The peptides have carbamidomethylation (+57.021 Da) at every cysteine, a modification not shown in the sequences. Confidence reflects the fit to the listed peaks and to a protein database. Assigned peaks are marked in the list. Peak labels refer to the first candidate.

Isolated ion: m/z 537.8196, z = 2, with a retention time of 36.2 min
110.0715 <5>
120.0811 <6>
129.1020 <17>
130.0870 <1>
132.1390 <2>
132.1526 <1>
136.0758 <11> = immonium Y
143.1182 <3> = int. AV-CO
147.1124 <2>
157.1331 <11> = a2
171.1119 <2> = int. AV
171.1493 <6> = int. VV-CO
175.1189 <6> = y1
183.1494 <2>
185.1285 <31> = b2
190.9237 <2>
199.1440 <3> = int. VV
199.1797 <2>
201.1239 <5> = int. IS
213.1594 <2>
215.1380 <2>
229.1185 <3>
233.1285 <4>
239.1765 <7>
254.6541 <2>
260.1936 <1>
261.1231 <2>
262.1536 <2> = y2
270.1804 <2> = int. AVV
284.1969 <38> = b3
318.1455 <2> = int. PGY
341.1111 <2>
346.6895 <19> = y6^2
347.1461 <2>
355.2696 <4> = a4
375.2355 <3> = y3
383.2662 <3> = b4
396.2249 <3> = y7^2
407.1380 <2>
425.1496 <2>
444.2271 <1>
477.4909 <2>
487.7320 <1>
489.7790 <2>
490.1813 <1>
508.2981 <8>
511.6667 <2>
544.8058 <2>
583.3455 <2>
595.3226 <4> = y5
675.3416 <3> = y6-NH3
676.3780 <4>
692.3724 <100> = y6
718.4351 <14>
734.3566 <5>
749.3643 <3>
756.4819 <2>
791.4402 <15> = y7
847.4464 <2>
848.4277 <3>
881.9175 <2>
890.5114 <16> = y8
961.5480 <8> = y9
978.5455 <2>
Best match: IAVVPGYISR
Posterior probability: 0.99
Calculated monoisotopic mass: 1073.6233 Da
Backbone bonds with an ion: 8 of 9
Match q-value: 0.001
From protein: Dolichyl-diphosphooligosaccharide--protein glycosyltransferase subunit STT3A (STT3A, P46977)
Observed mass: 1073.625 Da
Residues whose order the peaks leave open: G6-Y7

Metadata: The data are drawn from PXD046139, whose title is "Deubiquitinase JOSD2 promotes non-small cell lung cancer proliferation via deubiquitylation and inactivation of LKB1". Source organism: Homo sapiens. Sample conditions: material: cell lysate affinity pull-down. The proteins had been digested by trypsin. Tandem mass spectra were obtained on Q Exactive Plus by means of HCD fragmentation.